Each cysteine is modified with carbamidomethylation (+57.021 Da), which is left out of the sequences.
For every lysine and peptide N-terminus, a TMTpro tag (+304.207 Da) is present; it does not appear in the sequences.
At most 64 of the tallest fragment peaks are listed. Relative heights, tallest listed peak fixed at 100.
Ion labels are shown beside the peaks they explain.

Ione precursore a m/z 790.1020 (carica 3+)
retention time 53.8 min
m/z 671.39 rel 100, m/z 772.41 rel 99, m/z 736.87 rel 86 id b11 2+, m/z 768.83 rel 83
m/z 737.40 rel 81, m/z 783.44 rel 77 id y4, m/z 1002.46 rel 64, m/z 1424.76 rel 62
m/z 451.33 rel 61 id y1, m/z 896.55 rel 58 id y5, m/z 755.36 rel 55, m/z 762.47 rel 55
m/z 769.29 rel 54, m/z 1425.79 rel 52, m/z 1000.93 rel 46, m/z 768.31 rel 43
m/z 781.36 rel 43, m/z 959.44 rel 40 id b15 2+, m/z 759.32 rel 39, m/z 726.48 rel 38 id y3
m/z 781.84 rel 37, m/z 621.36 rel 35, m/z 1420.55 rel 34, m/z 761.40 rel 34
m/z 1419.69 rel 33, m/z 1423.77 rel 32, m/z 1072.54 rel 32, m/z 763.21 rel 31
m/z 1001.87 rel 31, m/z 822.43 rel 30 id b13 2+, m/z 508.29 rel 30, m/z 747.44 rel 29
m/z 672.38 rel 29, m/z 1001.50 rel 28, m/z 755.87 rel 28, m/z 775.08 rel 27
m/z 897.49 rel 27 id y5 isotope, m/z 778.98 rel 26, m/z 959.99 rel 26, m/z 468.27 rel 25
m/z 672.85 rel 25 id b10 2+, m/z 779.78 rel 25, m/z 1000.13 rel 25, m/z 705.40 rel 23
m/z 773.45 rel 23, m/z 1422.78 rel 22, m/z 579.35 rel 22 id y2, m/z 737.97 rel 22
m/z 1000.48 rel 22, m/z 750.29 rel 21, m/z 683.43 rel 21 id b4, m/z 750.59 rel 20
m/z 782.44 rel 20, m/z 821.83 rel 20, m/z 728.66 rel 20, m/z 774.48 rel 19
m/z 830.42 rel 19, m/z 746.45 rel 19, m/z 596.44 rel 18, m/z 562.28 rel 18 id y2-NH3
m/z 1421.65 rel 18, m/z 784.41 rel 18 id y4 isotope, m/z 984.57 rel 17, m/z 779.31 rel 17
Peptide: AAVHGLSM[Oxidation]QQEIGFQK (confidence 90%)
Mods: oxidation on M8
Chemical formula: C92[13C]14H172N24[15N]4O30S
Theoretical neutral mass: 2367.2866 Da
Precursor error: -1.0 ppm
Share of listed intensity explained: 22%
Bond coverage: 7 of 15
From protein: DNA polymerase epsilon catalytic subunit A (POLE, Q07864)
Residues: 376-391
Organism: Homo sapiens
Order not fixed by the main ion series: A1-H4, G5-Q10

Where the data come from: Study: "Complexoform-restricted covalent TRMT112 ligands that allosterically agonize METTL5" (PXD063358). The biological source of the sample is Homo sapiens. Conditions of this sample: strain: Ramos; material: cells; extract: streptavidin enrichment of probe-labelled proteins (protein-directed ABPP); method: TMT multiplex, MS3, Orbitrap; multiplexed conditions: DMSO or competitors FWG-1A, FWG-1B, FWG-2A, FWG-2B (50 µM, 3 h) followed by alkyne probes FWG-3A, FWG-3B, FWG-4A, FWG-4B (10 µM, 1 h); fraction: 08. The peptides come from proteins digested with trypsin. For these spectra the fragmentation method was CID. Expect fragment mass errors of up to 0.5 m/z.